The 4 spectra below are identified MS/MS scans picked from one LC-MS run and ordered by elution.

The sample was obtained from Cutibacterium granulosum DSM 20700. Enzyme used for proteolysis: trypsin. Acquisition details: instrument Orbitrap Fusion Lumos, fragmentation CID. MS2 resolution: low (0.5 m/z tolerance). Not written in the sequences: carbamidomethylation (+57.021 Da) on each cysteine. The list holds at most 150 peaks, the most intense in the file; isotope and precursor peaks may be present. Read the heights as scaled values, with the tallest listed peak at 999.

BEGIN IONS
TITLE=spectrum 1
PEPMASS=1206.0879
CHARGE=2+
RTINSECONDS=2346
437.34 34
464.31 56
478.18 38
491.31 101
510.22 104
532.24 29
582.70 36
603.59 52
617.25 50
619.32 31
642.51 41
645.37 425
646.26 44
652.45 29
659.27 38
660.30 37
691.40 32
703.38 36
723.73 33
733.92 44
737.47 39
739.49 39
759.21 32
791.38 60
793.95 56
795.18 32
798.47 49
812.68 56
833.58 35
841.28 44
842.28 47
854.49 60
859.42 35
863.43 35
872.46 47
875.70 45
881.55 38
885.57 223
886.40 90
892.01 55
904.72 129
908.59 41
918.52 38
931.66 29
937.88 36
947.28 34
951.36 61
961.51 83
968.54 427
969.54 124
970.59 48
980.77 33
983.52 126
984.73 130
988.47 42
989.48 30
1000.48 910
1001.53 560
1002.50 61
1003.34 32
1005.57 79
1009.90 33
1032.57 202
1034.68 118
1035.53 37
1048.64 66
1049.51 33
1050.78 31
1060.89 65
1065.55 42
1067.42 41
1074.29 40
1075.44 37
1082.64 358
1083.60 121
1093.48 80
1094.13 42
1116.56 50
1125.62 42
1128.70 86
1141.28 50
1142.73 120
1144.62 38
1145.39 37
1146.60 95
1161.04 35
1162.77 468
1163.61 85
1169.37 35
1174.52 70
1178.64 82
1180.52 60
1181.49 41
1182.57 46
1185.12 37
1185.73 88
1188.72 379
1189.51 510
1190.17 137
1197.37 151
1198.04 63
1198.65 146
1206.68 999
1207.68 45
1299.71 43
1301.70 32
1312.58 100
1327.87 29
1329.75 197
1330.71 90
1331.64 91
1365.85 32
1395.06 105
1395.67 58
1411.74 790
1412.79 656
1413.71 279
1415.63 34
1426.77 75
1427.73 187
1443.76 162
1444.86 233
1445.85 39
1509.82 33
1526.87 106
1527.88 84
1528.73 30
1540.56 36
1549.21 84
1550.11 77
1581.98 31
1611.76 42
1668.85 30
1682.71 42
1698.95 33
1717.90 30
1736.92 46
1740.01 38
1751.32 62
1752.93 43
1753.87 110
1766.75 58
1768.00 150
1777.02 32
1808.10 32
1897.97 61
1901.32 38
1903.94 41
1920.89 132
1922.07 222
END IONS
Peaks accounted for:
y5 532.24
y6 645.37
y9 968.54
y10 1082.64
y13 1411.74
y14 1526.87
y16 1752.93
y18 1920.89
b4 491.31
b6 659.27
b8 885.57
b9 1000.48
b12 1329.75
b13 1443.76
b16 1766.75
y8-NH3 854.49
y10-NH3 1065.55
y14-NH3 1509.82
y18-NH3 1903.94
b7-NH3 739.49
b9-NH3 983.52
b11-H2O 1182.57
b12-NH3 1312.58
b13-NH3 1426.77
precursor-H2O 2+ 1197.37
y6 isotope 646.26
b8 isotope 886.40
y9 isotope 969.54
b9 isotope 1001.53
y10 isotope 1083.60
b12 isotope 1330.71
y13 isotope 1412.79
y14 isotope 1527.88
Leading candidate: NYGRPAPEDISENPPELTNAAR (fairly confident)
PTMs: none
Calculated mass: 2410.1513 Da
Bond coverage: 8 of 21

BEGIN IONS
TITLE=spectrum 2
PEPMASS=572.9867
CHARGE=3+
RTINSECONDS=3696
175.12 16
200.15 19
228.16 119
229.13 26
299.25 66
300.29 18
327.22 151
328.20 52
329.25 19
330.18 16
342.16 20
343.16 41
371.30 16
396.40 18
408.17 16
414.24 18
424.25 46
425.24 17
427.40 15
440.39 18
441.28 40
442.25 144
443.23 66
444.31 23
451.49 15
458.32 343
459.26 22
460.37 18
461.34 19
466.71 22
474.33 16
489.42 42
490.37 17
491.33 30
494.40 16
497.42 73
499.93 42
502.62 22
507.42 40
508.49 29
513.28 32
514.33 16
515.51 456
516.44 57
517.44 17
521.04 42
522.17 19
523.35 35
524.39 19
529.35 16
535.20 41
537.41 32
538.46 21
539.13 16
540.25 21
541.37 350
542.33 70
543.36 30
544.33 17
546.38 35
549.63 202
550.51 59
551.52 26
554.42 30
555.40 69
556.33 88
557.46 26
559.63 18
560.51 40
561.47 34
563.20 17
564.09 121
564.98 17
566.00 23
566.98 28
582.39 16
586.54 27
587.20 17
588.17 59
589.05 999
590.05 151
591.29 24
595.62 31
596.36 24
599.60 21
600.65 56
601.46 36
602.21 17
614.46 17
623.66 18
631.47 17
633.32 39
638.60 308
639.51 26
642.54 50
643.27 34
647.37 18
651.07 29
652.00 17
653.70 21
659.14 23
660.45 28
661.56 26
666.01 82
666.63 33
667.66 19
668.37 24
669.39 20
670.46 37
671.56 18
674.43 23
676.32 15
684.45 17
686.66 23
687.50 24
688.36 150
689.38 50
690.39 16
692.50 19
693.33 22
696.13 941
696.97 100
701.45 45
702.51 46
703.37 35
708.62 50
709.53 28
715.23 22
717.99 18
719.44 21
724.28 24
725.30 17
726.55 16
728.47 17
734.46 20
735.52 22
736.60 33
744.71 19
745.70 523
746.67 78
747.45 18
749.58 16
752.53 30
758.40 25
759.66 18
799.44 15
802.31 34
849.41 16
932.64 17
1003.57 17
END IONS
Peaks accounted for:
y9 2+ 515.51
y10 2+ 589.05
y11 2+ 638.60
y12 2+ 696.13
y13 2+ 745.70
b3 228.16
b4 327.22
b5 442.25
b6 541.37
b7 688.36
b5-H2O 424.25
b5-H2O isotope 425.24
b6 isotope 542.33
b7 isotope 689.38
Leading candidate: GGIVDVFPPVLDHPVR (confident)
PTMs: none
Calculated mass: 1715.9359 Da
Bond coverage: 5 of 15

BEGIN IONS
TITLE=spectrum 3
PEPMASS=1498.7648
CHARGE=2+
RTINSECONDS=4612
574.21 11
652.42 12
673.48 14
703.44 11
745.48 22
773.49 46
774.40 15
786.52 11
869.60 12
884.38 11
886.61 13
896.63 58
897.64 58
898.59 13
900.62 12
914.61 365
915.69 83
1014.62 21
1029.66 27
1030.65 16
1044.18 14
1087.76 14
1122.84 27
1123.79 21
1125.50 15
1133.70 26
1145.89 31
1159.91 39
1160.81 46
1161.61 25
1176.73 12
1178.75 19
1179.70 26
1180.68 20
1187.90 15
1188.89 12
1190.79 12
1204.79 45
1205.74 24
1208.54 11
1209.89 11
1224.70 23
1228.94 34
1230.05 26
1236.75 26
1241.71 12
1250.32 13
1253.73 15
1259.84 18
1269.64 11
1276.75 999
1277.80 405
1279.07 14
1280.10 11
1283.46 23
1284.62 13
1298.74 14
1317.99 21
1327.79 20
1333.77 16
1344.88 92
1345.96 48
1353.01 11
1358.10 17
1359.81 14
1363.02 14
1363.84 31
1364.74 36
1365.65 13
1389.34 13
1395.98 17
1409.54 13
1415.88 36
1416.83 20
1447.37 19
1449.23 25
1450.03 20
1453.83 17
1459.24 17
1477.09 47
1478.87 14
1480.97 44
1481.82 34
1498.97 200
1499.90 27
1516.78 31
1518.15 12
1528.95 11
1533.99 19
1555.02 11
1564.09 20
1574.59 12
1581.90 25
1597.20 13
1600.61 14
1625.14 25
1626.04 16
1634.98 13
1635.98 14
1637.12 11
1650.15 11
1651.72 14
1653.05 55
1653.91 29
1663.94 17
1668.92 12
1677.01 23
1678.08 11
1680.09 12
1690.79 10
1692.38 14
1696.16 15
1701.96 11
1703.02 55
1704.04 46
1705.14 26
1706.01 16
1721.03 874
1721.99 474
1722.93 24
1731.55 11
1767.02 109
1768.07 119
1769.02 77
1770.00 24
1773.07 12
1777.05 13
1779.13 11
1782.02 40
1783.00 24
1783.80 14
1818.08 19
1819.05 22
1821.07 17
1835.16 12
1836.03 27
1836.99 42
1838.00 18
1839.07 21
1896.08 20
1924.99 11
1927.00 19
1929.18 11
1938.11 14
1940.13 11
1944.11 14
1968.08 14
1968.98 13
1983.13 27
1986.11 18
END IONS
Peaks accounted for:
y8 914.61
y9 1029.66
y12 1344.88
y13 1415.88
y16 1721.03
y17 1836.03
y18 1983.13
b7 773.49
b9 1014.62
b11 1276.75
b13 1480.97
b14 1581.90
b15 1653.05
y8-H2O 896.63
y8-NH3 897.64
y16-H2O 1703.02
a7 745.48
a10 1133.70
b7 isotope 774.40
y8-NH3 isotope 898.59
y8 isotope 915.69
y9 isotope 1030.65
b11 isotope 1277.80
y12 isotope 1345.96
y13 isotope 1416.83
b13 isotope 1481.82
b15 isotope 1653.91
y16 isotope 1721.99
Leading candidate: GYRPVAELQFDGFTAPAFDQIVSQLAR (fairly confident)
PTMs: none
Calculated mass: 2995.5192 Da
Bond coverage: 9 of 26

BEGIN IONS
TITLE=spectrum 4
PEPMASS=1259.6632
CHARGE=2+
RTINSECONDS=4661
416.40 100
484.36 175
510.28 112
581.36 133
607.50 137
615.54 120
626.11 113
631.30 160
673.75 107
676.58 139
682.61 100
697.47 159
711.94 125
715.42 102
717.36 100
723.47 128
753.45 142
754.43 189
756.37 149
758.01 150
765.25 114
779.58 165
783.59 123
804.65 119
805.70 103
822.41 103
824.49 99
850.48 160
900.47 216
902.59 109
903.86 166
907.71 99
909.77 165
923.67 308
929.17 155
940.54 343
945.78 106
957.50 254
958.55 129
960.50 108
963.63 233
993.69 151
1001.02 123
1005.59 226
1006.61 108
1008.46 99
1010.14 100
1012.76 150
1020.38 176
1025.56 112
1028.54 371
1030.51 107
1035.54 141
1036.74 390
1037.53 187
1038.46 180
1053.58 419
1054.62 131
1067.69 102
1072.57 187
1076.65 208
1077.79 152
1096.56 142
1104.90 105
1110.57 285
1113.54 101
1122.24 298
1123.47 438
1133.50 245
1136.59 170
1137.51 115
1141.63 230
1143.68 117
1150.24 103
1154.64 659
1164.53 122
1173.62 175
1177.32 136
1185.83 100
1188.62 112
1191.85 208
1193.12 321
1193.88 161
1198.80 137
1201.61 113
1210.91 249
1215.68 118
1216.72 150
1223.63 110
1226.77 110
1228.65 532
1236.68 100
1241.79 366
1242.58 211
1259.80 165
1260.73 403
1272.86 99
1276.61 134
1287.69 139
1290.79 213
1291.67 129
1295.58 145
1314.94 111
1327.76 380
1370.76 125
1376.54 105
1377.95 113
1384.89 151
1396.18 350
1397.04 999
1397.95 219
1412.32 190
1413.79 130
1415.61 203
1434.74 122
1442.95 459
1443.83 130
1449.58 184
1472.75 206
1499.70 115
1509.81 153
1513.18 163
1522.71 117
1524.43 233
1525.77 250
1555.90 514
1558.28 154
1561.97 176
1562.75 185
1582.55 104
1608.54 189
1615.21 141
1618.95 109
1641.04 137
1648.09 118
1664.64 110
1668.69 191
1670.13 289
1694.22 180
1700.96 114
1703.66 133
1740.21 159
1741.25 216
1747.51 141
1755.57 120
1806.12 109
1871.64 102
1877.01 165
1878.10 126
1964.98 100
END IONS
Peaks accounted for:
y4 510.28
y6 753.45
y7 900.47
y8 957.50
y9 1028.54
y10 1141.63
y11 1228.65
y12 1327.76
y13 1442.95
y14 1555.90
y17 1877.01
b6 779.58
b7 850.48
b8 963.63
b9 1076.65
b10 1191.85
b11 1290.79
b14 1561.97
b15 1618.95
b10-H2O 1173.62
b17 2+ or y8-NH3 940.54
y8 isotope 958.55
b9 isotope 1077.79
b11 isotope 1291.67
y13 isotope 1443.83
y17 isotope 1878.10
Leading candidate: TLQIWHALIDVSLAGFNETYAR (confident)
PTMs: none
Calculated mass: 2517.3016 Da
Bond coverage: 13 of 21